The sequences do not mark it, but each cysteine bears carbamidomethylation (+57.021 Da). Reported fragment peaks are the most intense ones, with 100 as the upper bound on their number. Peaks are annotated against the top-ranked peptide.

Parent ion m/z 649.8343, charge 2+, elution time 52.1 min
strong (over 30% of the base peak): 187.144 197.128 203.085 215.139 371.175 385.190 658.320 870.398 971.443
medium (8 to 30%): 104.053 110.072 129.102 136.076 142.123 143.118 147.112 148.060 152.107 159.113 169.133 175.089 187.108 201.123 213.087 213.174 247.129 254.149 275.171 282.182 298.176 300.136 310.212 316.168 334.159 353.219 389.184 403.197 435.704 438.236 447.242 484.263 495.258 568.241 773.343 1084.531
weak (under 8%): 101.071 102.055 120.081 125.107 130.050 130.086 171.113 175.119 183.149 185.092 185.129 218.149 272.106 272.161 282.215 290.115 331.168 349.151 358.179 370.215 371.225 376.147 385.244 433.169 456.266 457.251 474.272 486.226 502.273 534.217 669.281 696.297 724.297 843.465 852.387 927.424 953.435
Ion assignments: 129.102 [y1-H2O+] | 130.086 [y1-NH3+] | 136.076 [immonium Y] | 147.112 [y1+] | 185.092 [int. PD-CO] | 187.144 [a2+] | 197.128 [b2-H2O+] | 201.123 [y2-NH3+] | 213.087 [int. PD] | 215.139 [b2+] | 218.149 [y2+] | 275.171 [y3+] | 310.212 [b3-H2O+] | 349.151 [int. GYGA] | 376.147 [int. PDY] | 433.169 [int. PDYG] | 435.704 [y8++] | 438.236 [y4+] | 486.226 [y9++] | 495.258 [y5+] | 658.320 [y6+] | 773.343 [y7+] | 852.387 [y8-H2O+] | 870.398 [y8+] | 953.435 [y9-H2O+] | 971.443 [y9+] | 1084.531 [y10+]
Leading candidate: LTITPDYGYGAK 99%
Modifications: none
Chemical formula: C60H91N13O19
Monoisotopic mass: 1297.6554 Da
Backbone bonds with an ion: 10 of 11
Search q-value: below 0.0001
Precursor neutral mass: 1297.654 Da

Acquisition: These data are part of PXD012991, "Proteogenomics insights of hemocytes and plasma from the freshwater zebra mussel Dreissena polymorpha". Material from Dreissena polymorpha was analysed. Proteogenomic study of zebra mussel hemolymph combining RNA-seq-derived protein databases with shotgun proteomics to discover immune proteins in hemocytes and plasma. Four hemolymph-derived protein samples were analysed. Cleavage enzyme: trypsin. MS used: Q Exactive.